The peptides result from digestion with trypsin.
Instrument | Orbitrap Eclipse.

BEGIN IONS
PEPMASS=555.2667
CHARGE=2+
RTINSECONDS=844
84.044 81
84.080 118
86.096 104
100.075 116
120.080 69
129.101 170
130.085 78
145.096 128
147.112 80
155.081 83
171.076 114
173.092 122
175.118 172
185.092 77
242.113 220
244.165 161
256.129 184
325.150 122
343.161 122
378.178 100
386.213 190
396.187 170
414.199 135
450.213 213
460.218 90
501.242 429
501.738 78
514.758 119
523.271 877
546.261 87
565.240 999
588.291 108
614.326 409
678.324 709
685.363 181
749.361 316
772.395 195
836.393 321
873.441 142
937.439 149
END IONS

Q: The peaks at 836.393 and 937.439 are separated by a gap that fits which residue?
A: That is a gap of 101.046, so it matches threonine (T) (residue mass 101.048).

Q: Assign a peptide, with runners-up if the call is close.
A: ATTSAIN[Deamidated]GM[Oxidation]AR (99%)

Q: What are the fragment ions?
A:
immonium L/I: 86.096
a2: 145.096
b2-H2O: 155.081
b2: 173.092
y1: 175.118
b3-H2O: 256.129
b4-H2O: 343.161
y4-CH4SO: 386.213
b5-H2O: 414.199
y4: 450.213
y9-H2O++: 460.218
y5-CH4SO: 501.242
precursor-H2O++: 546.261
y5: 565.240
y6-CH4SO: 614.326
y6: 678.324
y7-CH4SO: 685.363
y7: 749.361
y8-CH4SO: 772.395
y8: 836.393
y9-CH4SO: 873.441
y9: 937.439

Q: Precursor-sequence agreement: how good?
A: With a calculated m/z of 555.2664, the error comes to +0.5 ppm.